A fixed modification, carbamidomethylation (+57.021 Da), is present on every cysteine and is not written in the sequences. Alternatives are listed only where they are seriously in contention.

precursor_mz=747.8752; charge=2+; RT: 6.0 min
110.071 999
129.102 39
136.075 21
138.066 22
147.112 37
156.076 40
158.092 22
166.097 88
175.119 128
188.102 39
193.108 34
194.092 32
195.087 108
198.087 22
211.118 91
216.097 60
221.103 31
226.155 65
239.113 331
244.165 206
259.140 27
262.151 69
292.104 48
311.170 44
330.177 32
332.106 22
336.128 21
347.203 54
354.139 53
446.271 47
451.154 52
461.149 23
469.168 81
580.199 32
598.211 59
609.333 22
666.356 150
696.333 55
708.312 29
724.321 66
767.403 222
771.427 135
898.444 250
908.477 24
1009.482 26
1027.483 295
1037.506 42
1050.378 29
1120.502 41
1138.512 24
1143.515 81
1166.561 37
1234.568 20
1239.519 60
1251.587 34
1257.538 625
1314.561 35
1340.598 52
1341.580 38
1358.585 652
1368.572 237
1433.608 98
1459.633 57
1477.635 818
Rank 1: NTLEEHPETSLPK (0.99)
Formula: C64H103N17O24; Theoretical neutral mass: 1493.7362 Da; Neutral mass: 1493.736 Da; Order not fixed by the main ion series: N1-T2, P7-S10
What each peak is:
110.071 999 imm H
129.102 39 y1-H2O
136.075 21 unassigned
138.066 22 unassigned
147.112 37 y1
156.076 40 unassigned
158.092 22 unassigned
166.097 88 unassigned
175.119 128 unassigned
188.102 39 a2
193.108 34 unassigned
194.092 32 unassigned
195.087 108 unassigned
198.087 22 b2-H2O
211.118 91 unassigned
216.097 60 b2
221.103 31 unassigned
226.155 65 y2-H2O
239.113 331 unassigned
244.165 206 y2
259.140 27 unassigned
262.151 69 unassigned
292.104 48 unassigned
311.170 44 b3-H2O
330.177 32 unassigned
332.106 22 unassigned
336.128 21 unassigned
347.203 54 unassigned
354.139 53 unassigned
446.271 47 unassigned
451.154 52 unassigned
461.149 23 unassigned
469.168 81 unassigned
580.199 32 unassigned
598.211 59 unassigned
609.333 22 unassigned
666.356 150 unassigned
696.333 55 a6
708.312 29 unassigned
724.321 66 b6
767.403 222 unassigned
771.427 135 y7
898.444 250 unassigned
908.477 24 y8
1009.482 26 unassigned
1027.483 295 unassigned
1037.506 42 y9
1050.378 29 unassigned
1120.502 41 b10-H2O
1138.512 24 b10
1143.515 81 unassigned
1166.561 37 y10
1234.568 20 b11-NH3
1239.519 60 unassigned
1251.587 34 b11
1257.538 625 unassigned
1314.561 35 unassigned
1340.598 52 unassigned
1341.580 38 unassigned
1358.585 652 unassigned
1368.572 237 unassigned
1433.608 98 unassigned
1459.633 57 unassigned
1477.635 818 unassigned

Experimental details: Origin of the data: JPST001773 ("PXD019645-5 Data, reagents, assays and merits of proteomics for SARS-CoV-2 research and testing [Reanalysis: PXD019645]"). Peptides were generated by digestion with trypsin. The mass spectrometer was Orbitrap Fusion Lumos.